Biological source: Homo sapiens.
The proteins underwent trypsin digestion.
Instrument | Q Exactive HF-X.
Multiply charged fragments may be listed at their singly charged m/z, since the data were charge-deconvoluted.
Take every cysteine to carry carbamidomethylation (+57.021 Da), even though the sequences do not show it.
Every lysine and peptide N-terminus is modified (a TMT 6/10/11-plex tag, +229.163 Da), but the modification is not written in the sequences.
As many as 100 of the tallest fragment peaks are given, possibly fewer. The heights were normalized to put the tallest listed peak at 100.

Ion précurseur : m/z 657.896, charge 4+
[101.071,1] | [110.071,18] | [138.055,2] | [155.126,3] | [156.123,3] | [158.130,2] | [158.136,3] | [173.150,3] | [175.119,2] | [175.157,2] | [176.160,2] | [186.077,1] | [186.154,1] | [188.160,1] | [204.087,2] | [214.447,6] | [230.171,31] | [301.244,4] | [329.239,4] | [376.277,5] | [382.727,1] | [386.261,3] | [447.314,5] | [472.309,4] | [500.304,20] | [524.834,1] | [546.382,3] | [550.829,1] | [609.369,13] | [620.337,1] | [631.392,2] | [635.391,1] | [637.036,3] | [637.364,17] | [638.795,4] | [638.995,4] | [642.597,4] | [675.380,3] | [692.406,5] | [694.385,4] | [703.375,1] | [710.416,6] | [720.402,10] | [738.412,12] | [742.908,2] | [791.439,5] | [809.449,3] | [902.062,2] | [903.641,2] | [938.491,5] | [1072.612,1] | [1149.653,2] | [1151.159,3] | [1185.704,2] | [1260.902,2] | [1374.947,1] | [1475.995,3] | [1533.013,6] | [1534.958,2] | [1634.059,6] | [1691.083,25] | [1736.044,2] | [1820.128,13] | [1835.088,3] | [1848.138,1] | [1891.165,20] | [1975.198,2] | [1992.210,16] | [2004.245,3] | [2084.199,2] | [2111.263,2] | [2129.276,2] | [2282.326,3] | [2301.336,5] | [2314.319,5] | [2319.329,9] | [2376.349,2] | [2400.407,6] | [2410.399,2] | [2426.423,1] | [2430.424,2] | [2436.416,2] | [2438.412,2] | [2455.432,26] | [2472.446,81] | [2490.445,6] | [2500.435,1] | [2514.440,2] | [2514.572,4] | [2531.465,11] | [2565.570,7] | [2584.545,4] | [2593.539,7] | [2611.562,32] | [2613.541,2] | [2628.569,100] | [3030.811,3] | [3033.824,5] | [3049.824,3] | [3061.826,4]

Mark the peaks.
2628.57 = precursor+; 230.17 = cleaved tag; 1691.08 = y10+; 1891.17 = y12+; 500.30 = b3+; 110.07 = H immonium; 637.36 = b4+; 1992.21 = y13+; 609.37 = a4+; 1820.13 = y11+; 738.41 = b5+; 720.40 = b5-H2O+; 1634.06 = y9+; 1533.01 = y8+; 710.42 = a5+; 447.31 = y2+; 791.44 = b6-H2O+; 938.49 = b7+; 376.28 = y1+; 329.24 = b1+; 301.24 = a1+; 472.31 = a3+; 2282.33 = y16-H2O+; 546.38 = y3+; 386.26 = b2+; 809.45 = b6+; 1476.00 = y7+; 1260.90 = y5+; 903.64 = y4+; 2129.28 = y14+; 1975.20 = y13-NH3+; 2111.26 = y14-H2O+; 1374.95 = y6+; 620.34 = b4-NH3+

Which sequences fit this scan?
VGNHTAEGTGTNKKVAK
Confidence in the match: firm

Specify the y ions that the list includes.
y1, y2, y3, y4, y5, y6, y7, y8, y9, y10, y11, y12, y13 and y14.

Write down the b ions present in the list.
b1, b2, b3, b4, b5, b6 and b7.